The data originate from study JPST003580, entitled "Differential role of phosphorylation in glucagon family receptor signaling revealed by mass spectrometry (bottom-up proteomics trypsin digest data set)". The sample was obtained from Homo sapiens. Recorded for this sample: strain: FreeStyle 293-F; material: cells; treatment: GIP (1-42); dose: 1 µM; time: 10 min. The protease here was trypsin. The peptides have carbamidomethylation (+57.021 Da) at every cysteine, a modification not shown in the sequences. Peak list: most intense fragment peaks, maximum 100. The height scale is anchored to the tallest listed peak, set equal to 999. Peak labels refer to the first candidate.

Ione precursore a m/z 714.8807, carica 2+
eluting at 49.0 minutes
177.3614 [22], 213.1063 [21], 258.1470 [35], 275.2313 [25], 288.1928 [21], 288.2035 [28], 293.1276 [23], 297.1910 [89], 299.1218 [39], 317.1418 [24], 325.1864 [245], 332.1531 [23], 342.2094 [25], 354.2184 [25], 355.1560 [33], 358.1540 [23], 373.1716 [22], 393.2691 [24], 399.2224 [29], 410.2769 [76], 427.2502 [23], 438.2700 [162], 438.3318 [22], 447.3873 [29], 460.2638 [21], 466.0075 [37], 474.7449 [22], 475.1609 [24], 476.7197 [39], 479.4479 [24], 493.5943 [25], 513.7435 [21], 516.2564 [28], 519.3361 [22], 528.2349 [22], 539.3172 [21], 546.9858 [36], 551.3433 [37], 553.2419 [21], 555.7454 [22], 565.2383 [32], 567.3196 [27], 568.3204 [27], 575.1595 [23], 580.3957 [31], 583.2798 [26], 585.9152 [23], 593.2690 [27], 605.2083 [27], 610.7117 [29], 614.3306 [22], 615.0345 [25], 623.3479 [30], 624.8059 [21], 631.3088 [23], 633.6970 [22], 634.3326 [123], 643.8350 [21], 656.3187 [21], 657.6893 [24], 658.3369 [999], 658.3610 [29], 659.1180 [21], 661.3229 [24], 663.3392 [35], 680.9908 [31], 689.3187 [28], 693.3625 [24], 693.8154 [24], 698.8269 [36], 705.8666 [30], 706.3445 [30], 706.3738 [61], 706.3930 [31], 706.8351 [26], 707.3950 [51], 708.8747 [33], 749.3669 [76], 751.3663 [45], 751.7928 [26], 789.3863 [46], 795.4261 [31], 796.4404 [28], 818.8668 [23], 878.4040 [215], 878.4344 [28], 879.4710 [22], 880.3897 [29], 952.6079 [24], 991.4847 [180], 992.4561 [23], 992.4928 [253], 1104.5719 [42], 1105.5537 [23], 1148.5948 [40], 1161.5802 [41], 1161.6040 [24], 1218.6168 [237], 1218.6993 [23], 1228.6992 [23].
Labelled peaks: 288.2035 -> y2+ | 634.3326 -> y5+ | 749.3669 -> y6+ | 878.4040 -> y7+ | 991.4847 -> y8+ | 1104.5719 -> y9+ | 1161.6040 -> y10+ | 1218.6168 -> y11+ | 658.3369 -> y12++ | 325.1864 -> b4+ | 438.2700 -> b5+ | 795.4261 -> b8+ | 297.1910 -> a4+ | 410.2769 -> a5+ | 705.8666 -> parent-H2O++ | 706.3738 -> parent-NH3++
Suggested sequence: IPGGIIEDSCVLR [99%]
Chemical formula: C61H105N17O20S
Calculated mass: 1427.7443 Da
Bond coverage: 9 of 12
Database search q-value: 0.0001
Order not fixed by the main ion series: S9-V11, L12-R13